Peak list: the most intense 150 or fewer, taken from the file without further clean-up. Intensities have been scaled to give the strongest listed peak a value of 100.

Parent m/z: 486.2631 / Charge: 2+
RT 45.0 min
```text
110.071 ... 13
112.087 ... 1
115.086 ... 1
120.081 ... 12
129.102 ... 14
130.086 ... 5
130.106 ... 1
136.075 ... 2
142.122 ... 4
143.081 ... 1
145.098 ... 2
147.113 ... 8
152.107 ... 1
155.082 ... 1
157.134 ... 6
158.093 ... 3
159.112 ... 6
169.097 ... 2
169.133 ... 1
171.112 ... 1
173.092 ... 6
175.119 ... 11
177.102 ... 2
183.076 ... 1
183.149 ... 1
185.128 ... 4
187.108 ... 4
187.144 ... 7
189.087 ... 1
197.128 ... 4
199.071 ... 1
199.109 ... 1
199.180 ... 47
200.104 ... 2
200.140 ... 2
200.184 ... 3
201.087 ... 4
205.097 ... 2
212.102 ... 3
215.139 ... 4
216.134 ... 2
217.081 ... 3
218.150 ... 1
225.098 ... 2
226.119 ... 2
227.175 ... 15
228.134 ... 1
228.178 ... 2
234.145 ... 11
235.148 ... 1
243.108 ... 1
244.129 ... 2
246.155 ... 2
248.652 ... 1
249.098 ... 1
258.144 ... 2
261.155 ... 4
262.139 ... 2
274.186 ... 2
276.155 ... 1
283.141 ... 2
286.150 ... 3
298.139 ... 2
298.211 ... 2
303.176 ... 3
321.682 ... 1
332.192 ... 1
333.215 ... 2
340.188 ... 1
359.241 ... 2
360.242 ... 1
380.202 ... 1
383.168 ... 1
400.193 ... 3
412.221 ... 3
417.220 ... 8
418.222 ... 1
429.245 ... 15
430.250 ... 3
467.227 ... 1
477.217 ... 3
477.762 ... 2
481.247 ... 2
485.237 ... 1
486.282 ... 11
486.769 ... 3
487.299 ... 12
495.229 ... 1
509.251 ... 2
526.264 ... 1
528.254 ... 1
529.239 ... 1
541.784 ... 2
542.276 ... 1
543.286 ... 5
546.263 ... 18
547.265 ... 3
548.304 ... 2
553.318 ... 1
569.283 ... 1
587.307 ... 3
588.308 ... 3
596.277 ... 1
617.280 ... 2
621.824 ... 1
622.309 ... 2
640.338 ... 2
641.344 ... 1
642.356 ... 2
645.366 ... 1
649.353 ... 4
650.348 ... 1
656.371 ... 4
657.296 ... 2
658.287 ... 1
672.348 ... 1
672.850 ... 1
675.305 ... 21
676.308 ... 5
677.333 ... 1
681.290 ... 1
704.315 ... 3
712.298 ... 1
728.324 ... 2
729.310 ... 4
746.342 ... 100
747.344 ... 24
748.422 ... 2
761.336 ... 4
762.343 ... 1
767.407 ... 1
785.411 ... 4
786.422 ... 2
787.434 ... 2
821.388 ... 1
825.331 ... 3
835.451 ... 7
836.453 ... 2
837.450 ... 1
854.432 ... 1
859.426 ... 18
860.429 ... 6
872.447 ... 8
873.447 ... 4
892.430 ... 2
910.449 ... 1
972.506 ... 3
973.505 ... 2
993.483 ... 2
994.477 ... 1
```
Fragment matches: 147.113: y1 +K, 218.150: y2 +A, 332.192: y3 +N, 429.245: y4 +P, 656.371: y6 +LN, 785.411: y7 +E, 872.447: y8 +S, 187.108: b2 +VS, 129.102: y1-H2O, 130.086: y1-NH3, 200.140: y2-H2O, 412.221: y4-NH3, 526.264: y5-NH3, 767.407: y7-H2O, 854.432: y8-H2O, 169.097: b2-H2O, 298.139: b3-H2O, 159.112: a2, 130.106: y1-H2O iso1, 430.250: y4 iso1, 873.447: y8 iso1
Top hit: VSELNPNAK
Estimated probability: 0.90
Modified residues: none; Calculated monoisotopic mass: 970.5084 Da; Error: +3.4 ppm; Matched intensity: 14%; Cleavages seen: 7 of 8; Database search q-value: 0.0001; Species: Mus musculus; Observed mass: 970.512 Da

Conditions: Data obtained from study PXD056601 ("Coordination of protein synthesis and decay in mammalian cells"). Biological source: Mus musculus. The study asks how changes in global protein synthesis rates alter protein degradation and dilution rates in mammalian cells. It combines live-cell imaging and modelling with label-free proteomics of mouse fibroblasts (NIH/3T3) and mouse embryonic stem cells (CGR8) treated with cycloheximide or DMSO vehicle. Cleavage enzyme: trypsin. MS2 spectra: HCD, acquired on Orbitrap Exploris 480.